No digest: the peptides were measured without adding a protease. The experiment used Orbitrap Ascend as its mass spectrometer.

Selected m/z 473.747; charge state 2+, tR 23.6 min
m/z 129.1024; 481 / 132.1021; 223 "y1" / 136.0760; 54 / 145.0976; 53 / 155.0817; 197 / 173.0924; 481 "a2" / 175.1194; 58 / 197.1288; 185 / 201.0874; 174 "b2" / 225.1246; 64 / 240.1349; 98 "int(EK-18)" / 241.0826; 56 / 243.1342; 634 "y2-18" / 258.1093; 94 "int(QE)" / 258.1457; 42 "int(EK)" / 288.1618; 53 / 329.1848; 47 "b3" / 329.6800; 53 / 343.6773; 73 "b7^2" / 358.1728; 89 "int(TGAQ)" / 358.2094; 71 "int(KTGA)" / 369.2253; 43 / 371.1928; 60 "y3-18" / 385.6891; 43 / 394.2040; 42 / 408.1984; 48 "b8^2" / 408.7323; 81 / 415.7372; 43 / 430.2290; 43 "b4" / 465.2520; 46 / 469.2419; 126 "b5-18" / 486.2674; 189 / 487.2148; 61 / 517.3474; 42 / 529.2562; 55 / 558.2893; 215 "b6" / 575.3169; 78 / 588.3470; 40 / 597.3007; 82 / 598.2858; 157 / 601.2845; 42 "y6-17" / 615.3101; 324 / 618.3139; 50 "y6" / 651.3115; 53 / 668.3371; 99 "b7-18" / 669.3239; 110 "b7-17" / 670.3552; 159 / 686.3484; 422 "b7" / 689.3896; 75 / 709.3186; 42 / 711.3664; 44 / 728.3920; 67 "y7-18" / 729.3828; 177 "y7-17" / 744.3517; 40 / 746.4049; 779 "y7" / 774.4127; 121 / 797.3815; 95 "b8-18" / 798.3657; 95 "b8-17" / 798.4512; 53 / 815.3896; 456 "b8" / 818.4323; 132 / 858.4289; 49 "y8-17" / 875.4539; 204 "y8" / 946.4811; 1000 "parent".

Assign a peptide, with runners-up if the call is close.
#1 AEKTGAQEL: 99%

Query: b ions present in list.
b2, b3, b4, b6, b7 and b8.

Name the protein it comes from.
Gelsolin (GSN, P06396), residues 613 to 621.

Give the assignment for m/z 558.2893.
m/z 558.2893 is labelled b6, which refers to the first 6 residues (AEKTGA), charge 1+.